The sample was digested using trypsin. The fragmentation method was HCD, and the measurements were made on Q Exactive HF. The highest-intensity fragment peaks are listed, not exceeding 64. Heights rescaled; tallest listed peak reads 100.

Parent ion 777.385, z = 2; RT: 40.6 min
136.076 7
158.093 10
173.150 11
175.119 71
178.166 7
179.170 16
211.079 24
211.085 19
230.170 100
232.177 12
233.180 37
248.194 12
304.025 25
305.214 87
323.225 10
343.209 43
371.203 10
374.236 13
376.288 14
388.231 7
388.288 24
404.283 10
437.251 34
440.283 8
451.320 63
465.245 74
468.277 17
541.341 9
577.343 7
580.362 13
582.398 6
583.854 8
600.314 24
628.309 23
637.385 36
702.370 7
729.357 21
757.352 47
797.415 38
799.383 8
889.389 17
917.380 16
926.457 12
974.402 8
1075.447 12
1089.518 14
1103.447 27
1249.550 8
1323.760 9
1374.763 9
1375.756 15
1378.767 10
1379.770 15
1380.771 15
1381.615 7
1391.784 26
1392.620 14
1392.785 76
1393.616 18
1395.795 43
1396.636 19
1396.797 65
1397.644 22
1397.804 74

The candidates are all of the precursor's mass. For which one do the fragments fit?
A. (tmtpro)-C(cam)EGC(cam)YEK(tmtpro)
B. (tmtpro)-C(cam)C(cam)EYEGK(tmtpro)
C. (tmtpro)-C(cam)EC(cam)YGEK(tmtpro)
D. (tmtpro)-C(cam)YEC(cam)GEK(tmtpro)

Result: D, (tmtpro)-C(cam)YEC(cam)GEK(tmtpro).

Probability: 99%
Peak assignments: [(305.214, "tag ion"), (465.245, "b1"), (451.320, "y1"), (757.352, "b3"), (797.415, "y4"), (637.385, "y3"), (437.251, "a1"), (1103.447, "b6"), (600.314, "a2"), (628.309, "b2"), (729.357, "a3"), (889.389, "a4"), (917.380, "b4"), (1089.518, "y6"), (580.362, "y2"), (1075.447, "a6"), (926.457, "y5"), (974.402, "b5"), (136.076, "Y immonium")]